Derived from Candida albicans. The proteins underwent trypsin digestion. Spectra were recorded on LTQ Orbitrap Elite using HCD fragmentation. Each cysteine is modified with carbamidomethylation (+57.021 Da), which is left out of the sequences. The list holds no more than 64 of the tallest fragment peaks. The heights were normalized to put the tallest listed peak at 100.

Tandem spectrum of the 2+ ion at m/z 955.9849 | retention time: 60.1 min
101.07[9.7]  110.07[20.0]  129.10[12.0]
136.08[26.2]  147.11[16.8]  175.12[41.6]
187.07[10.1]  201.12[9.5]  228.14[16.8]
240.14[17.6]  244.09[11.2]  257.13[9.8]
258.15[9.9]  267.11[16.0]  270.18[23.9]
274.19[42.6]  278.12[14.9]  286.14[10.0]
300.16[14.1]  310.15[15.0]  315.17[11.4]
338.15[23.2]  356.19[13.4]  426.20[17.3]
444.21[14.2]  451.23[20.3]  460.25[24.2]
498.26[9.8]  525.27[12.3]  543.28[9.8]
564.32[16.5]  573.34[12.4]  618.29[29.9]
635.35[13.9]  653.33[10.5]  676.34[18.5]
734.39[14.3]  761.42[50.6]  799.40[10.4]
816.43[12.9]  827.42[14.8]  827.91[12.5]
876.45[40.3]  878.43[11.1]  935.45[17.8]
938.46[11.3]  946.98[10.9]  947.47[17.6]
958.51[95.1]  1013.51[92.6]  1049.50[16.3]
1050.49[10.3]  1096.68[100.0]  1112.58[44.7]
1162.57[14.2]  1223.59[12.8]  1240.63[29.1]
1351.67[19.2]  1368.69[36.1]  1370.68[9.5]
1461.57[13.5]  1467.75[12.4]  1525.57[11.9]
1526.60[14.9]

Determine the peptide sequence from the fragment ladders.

The precursor's neutral mass is 1909.955 Da, given m/z 955.9849 and charge 2+.

y-ion series, C-terminus onward, starting at 19.018 (water plus a proton):
y1 175.12: +156.10 = R
y2 274.19: +99.07 = V
y? 460.25: +186.06 = a gap consistent with W, or A + D, or E + G
y? 573.34: +113.09 = L/I
y? 761.42: +188.08 = a gap consistent with G + M, or S + T
y? 876.45: +115.03 = D
y? 1013.51: +137.06 = H
y? 1112.58: +99.07 = V
y? 1240.63: +128.05 = Q
y? 1368.69: +128.06 = Q
y? 1467.75: +99.06 = V
The gap from the last y ion to the whole peptide (MH+) is 443.21, which corresponds to an open gap

b series, N-terminal residue first, counted from a proton (1.007):
b? 258.15: +257.14 = a gap consistent with E + K, or R + T
b? 315.17: +57.02 = G
b? 444.21: +129.04 = E
b? 543.28: +99.07 = V
b? 799.40: +256.12 = possibly Q + Q

That gives (257.14 Da)GEVQQVHD(188.08 Da)L(186.06 Da)VR; these steps do not settle the rest. Mass does not tell L from I, so L stands for either.

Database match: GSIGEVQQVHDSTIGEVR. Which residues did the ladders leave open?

- GSI: calculated 257.138, observed 257.14
- ST: calculated 188.080, observed 188.08
- GE: calculated 186.064, observed 186.06
Total: 1909.949 Da calculated, 1909.955 Da from the precursor.

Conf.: 0.99
Ions assigned: y9 at 1013.51, y7 at 761.42, y10 at 1112.58, y2 at 274.19, y1 at 175.12, y8 at 876.45, y12 at 1368.69, y11 at 1240.63, y4 at 460.25, immonium H at 110.07, y12-17 at 1351.67, y12-17^2 at 676.34, b3-18 at 240.14, parent-17^2 at 947.47, b5-18 at 426.20, internal VQ at 228.14, y15^2 at 827.42, y13^2 at 734.39, b5 at 444.21, internal IGE at 300.16, internal VQQ at 356.19, y5 at 573.34, y13 at 1467.75, b6-18 at 525.27, b4 at 315.17, parent-18^2 at 946.98, b7-18 at 653.33, b8 at 799.40, internal GE at 187.07, internal GEV at 286.14, b3 at 258.15, internal QQ at 257.13, y9-18^2 at 498.26, b6 at 543.28, immonium Q at 101.07, internal SI at 201.12